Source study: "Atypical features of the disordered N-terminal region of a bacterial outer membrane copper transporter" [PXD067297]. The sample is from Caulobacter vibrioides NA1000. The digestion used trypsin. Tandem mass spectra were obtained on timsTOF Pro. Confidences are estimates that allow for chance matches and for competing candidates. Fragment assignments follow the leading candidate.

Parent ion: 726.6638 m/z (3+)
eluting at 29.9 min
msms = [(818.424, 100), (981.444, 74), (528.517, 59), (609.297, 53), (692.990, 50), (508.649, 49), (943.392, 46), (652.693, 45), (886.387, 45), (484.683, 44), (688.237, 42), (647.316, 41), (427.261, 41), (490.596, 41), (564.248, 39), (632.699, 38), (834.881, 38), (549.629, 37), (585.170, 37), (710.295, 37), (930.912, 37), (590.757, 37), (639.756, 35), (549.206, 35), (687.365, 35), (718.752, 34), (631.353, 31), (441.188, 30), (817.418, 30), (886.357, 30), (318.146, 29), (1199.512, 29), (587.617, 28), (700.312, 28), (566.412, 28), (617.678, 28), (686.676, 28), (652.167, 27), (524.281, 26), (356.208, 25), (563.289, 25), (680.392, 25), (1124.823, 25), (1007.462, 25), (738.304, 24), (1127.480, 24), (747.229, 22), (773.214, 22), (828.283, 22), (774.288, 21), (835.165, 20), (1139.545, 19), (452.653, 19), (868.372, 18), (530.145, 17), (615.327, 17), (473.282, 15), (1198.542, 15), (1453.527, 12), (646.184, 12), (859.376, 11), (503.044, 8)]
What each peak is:
473.282	y(4)
564.248	b(11) 2+
590.757	b(12)-H2O 2+
609.297	y(12)-H2O 2+
631.353	y(6)
817.418	y(8)
868.372	b(8)-H2O
886.387	b(8)
943.392	b(9)
1127.480	b(11)
Candidate sequences:
1. C(pyrocam)GDRETAIGPSAYDAGTQAVR (35%)